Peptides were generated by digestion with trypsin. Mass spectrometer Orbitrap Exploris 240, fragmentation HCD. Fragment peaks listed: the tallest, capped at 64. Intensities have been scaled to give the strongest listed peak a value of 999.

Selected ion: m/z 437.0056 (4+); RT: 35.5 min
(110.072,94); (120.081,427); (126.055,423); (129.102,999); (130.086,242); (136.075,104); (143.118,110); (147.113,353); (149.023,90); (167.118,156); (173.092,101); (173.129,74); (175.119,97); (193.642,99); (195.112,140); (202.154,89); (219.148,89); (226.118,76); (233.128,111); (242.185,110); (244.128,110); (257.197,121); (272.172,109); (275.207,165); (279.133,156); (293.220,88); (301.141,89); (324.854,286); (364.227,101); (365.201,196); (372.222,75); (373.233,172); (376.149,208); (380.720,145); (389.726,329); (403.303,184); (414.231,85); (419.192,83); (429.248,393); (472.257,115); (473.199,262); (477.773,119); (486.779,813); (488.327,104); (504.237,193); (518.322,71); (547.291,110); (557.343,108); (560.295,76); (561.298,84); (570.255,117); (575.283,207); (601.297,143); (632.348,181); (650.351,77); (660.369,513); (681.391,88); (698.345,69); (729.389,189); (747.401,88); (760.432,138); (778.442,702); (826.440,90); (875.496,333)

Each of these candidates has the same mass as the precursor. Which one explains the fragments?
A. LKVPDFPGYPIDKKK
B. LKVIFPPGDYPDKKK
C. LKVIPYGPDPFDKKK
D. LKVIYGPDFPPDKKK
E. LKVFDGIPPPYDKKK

E (LKVFDGIPPPYDKKK). Matched ions (b and y): 6 for A, 8 for B, 6 for C, 6 for D and 13 for E.

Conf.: very strong, 99%
Explained peaks: 147.113 = y(1), 275.207 = y(2), 403.303 = y(3), 202.154 = y(3)++, 681.391 = y(5), 778.442 = y(6), 389.726 = y(6)++, 875.496 = y(7), 486.779 = y(8)++, 324.854 = y(8)+++, 242.185 = b(2), 488.327 = b(4), 660.369 = b(6), 129.102 = y(1)-H2O, 130.086 = y(1)-NH3, 257.197 = y(2)-H2O, 193.642 = y(3)-NH3++, 760.432 = y(6)-H2O, 380.720 = y(6)-H2O++, 429.248 = y(7)-H2O++, 477.773 = y(8)-H2O++, 167.118 = internal PP-CO, 195.112 = internal PP, 244.128 = internal DK, 372.222 = internal DKK, 376.149 = internal PYD, 419.192 = internal VFDG, 473.199 = internal PPYD, 570.255 = internal PPPYD, 601.297 = internal PPYDK, 698.345 = internal PPPYDK, 729.389 = internal PPYDKK, 120.081 = F immonium, 136.075 = Y immonium